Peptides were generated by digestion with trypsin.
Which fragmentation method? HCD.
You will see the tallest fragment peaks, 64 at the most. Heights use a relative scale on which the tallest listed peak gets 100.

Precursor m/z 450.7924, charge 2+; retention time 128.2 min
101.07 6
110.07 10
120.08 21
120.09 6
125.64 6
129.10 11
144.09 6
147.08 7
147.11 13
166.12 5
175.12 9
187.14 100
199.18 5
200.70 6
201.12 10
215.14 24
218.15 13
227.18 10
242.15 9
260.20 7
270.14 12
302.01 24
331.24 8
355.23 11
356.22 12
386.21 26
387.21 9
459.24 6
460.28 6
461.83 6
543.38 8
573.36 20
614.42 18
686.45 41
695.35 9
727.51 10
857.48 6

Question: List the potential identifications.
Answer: TLLLQ[+0.9840]IAK
Posterior probability: 0.99

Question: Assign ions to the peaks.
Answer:
187.14 → a2
686.45 → y6
215.14 → b2
573.36 → y5
218.15 → y2
147.11 → y1
356.22 → LLQ[+0.9840] internal
129.10 → y1-H2O
201.12 → y2-NH3
227.18 → LL internal
331.24 → y3
460.28 → y4
199.18 → LL-CO internal

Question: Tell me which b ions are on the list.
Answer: b2.